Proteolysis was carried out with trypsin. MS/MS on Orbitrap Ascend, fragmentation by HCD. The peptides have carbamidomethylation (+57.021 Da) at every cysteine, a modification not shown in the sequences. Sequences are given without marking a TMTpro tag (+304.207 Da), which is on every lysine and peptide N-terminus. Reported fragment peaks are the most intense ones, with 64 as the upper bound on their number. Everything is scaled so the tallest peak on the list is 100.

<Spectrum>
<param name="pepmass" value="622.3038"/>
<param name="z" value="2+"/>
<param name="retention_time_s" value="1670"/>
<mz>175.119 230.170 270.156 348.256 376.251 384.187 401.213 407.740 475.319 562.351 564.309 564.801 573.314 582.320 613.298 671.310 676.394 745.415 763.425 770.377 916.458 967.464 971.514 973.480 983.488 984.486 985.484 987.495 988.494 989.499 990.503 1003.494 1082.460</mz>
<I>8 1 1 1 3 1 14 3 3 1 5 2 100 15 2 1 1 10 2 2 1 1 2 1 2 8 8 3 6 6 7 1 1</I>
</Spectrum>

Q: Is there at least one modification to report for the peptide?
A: Yes. To be listed: phosphorylation on S6.

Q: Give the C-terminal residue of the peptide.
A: R (arginine).

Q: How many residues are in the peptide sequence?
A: It contains 9 residues.

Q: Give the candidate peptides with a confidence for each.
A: AVSGGS[Phospho]PER, confident

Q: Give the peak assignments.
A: 175.119: y1, 348.256: a1, 376.251: b1, 384.187: y3-NH3, 401.213: y3, 475.319: b2, 562.351: b3, 573.314: p-H3PO4++, 613.298: p-H2O++, 671.310: y7-H3PO4, 676.394: b5, 745.415: b6-H3PO4, 770.377: y8-H3PO4, 971.514: b8-H3PO4

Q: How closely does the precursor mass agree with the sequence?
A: Theory gives m/z 622.3038; the error is then 0.0 ppm.

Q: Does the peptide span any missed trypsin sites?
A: None present.

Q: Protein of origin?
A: Coiled-coil domain-containing protein 120 (CCDC120, Q96HB5), residues 251 to 259.

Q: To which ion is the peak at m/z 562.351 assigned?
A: m/z 562.351: b3, the first 3 residues (AVS), charge 1+.